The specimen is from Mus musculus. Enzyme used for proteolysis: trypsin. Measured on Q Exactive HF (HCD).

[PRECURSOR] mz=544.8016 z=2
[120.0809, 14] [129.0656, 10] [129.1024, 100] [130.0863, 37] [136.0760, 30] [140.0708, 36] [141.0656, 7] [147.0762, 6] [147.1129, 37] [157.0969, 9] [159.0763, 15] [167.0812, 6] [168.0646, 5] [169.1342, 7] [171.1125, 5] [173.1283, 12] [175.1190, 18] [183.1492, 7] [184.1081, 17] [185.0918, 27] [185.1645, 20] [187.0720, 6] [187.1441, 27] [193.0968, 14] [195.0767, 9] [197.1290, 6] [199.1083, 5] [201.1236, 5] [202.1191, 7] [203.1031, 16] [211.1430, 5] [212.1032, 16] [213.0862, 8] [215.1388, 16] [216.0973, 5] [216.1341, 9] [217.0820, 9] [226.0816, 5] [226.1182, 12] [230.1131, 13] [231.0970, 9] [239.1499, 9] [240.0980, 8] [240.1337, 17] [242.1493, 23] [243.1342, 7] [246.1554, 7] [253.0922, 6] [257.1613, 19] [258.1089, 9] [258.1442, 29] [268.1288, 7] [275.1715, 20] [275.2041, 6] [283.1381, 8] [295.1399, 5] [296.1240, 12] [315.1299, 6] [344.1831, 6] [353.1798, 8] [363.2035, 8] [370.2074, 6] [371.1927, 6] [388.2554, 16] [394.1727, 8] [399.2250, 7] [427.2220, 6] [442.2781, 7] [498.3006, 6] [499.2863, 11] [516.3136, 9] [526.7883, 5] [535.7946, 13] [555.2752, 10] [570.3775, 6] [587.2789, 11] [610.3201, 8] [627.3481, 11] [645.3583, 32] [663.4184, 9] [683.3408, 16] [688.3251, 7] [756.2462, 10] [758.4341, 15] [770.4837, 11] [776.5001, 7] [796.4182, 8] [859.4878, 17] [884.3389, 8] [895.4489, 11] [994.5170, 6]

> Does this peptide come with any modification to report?
No, none.

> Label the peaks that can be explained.
* 129.1024 = y1-H2O
* 130.0863 = y1-NH3
* 147.1129 = y1
* 202.1191 = a2
* 212.1032 = b2-H2O
* 213.0862 = b2-NH3
* 230.1131 = b2
* 257.1613 = y2-H2O
* 258.1442 = y2-NH3
* 275.1715 = y2
* 344.1831 = int TLE
* 353.1798 = int LEQ-H2O
* 370.2074 = int QLQ
* 371.1927 = int LEQ
* 388.2554 = y3
* 427.2220 = b4-NH3
* 498.3006 = y4-H2O
* 499.2863 = y4-NH3
* 516.3136 = y4
* 535.7946 = p-H2O++
* 555.2752 = b5-H2O
* 627.3481 = y5-H2O
* 645.3583 = y5
* 683.3408 = b6-H2O
* 758.4341 = y6
* 796.4182 = b7-H2O
* 859.4878 = y7

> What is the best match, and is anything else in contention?
QTTLEQLQK
Assignment confidence: confident, 99%

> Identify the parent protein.
3-ketoacyl-CoA thiolase, mitochondrial (Acaa2, Q8BWT1), residues 226 to 234.

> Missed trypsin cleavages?
There are none.